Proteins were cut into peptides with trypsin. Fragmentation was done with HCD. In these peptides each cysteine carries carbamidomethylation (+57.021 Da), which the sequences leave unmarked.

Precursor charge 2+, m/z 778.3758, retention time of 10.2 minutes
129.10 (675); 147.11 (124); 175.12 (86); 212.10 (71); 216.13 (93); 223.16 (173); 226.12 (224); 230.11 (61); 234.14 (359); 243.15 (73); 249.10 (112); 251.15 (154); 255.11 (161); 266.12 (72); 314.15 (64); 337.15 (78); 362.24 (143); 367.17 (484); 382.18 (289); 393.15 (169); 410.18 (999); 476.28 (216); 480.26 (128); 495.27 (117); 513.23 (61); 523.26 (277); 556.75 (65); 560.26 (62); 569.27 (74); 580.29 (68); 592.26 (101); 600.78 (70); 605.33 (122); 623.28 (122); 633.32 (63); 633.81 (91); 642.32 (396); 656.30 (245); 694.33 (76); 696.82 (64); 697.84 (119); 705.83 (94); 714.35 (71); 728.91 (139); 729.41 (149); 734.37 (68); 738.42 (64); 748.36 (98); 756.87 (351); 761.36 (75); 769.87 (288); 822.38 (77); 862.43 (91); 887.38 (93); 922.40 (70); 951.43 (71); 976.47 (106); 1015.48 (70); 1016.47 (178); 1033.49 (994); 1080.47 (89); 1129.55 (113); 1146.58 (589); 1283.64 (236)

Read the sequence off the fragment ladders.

Precursor m/z 778.3758 at 2+ works out to 1554.737 Da neutral mass.

y series (read from the C-terminus; start 19.018, water plus a proton):
y1 147.11: +128.09 = K
y2 234.14: +87.03 = S
y3 362.24: +128.10 = K
y4 476.28: +114.04 = N
y5 605.33: +129.05 = E
y6 734.37: +129.04 = E
y7 862.43: +128.06 = Q
y8 976.47: +114.04 = N
y9 1033.49: +57.02 = G
y10 1146.58: +113.09 = L/I
y11 1283.64: +137.06 = H
Gap between the last y ion and the whole peptide (MH+): 272.10 = an unread stretch

b series, N-terminal residue first, counted from a proton (1.007):
b? 410.18: +409.17 = an unread stretch
b? 523.26: +113.08 = L/I
b? 580.29: +57.03 = G
b? 694.33: +114.04 = N
b? 822.38: +128.05 = Q
b? 951.43: +129.05 = E
b? 1080.47: +129.04 = E

Reading, N- to C-terminus: [272.10 Da]HLGNQEENKSK (unresolved stretches are given as masses). Read L as L or I.

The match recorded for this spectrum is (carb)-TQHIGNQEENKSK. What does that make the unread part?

272.10 Da is (carb)-TQ, whose residues add up to 272.112.
Total: 1554.739 Da calculated, 1554.737 Da from the precursor.

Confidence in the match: high
Assigned peaks: [(129.10, "y1-18"), (147.11, "y1"), (216.13, "y2-18"), (223.16, "int HI-28"), (234.14, "y2"), (243.15, "int NK"), (251.15, "int HI"), (255.11, "b2-18"), (266.12, "int QH"), (362.24, "y3"), (382.18, "a3"), (393.15, "b3-17"), (410.18, "b3"), (476.28, "y4"), (495.27, "a4"), (523.26, "b4"), (580.29, "b5"), (605.33, "y5"), (633.32, "y11-18^2"), (633.81, "y11-17^2"), (642.32, "y11^2"), (694.33, "b6"), (697.84, "y12-17^2"), (734.37, "y6"), (769.87, "p-17^2"), (822.38, "b7"), (862.43, "y7"), (951.43, "b8"), (976.47, "y8"), (1015.48, "y9-18"), (1016.47, "y9-17"), (1033.49, "y9"), (1080.47, "b9"), (1129.55, "y10-17"), (1146.58, "y10"), (1283.64, "y11")]